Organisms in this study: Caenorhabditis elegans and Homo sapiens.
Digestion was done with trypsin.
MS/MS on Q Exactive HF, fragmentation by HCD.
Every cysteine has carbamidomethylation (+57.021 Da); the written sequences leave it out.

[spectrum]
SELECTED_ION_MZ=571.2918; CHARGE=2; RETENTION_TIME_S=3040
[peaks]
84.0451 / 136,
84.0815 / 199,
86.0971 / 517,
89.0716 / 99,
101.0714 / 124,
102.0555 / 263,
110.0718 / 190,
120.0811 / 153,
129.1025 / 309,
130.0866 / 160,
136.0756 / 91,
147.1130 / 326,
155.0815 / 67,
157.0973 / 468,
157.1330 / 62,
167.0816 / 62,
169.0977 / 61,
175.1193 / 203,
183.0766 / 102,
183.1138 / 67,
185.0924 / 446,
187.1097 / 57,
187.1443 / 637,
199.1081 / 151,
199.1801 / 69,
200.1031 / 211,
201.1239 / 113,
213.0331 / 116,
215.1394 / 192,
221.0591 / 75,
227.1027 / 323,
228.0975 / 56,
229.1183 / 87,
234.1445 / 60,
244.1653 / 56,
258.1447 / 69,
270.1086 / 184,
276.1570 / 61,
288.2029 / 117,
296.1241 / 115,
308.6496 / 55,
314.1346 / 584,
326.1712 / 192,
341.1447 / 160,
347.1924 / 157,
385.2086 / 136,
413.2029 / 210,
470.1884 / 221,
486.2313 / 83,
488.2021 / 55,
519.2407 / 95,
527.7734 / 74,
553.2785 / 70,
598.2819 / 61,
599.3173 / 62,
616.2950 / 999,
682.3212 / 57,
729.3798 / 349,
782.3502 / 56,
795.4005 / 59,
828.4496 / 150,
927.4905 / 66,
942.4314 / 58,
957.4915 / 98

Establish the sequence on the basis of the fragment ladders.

Precursor m/z = 571.2918, charge = 2+, neutral mass = 1140.569 Da.

We read the y series from the C-terminus, starting from water plus a proton (19.018):
y1 147.1130: +128.0952 = K
y2 276.1570: +129.0440 = E
y3 347.1924: +71.0354 = A
y5 519.2407: +172.0483 = a gap that could be D + G
y6 616.2950: +97.0543 = P
y7 729.3798: +113.0848 = L/I
y8 828.4496: +99.0698 = V
y9 957.4915: +129.0419 = E
Gap between the last y ion and the whole peptide (MH+): 184.08 = a gap that could be P + S

The b ladder begins at 1.007 (a proton) and is read from the N-terminus:
b2 185.0924: +184.0851 = a gap that could be P + S
b3 314.1346: +129.0422 = E
b4 413.2029: +99.0683 = V

The steps fix [184.0851]EVLP[172.0483]AEK, where a mass stands for residues that they leave open. L is written for L/I.

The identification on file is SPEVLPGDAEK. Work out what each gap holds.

184.0851: SP, 184.085 by calculation
172.0483: GD, 172.048 by calculation
The peptide's calculated mass is 1140.566 Da.

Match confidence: confident, 99%
Marked peaks: 616.2950 [y6], 314.1346 [b3], 86.0971 [L/I immonium], 157.0973 [a2], 185.0924 [b2], 729.3798 [y7], 147.1130 [y1], 227.1027 [internal-PE], 129.1025 [y1-18], 102.0555 [E immonium], 470.1884 [internal-PGDAE], 413.2029 [b4], 84.0815 [K-17 immonium], 326.1712 [internal-PEV], 270.1086 [internal-PGD], 341.1447 [internal-PGDA], 130.0866 [y1-17], 347.1924 [y3], 199.1081 [internal-PE-28], 828.4496 [y8], 385.2086 [a4], 84.0451 [E-18 immonium], 296.1241 [b3-18], 201.1239 [internal-EV-28], 957.4915 [y9], 519.2407 [y5], 229.1183 [internal-EV], 527.7734 [y10(2+)], 258.1447 [y2-18], 155.0815 [internal-PG], 167.0816 [b2-18], 276.1570 [y2], 598.2819 [y6-18], 308.6496 [y6(2+)]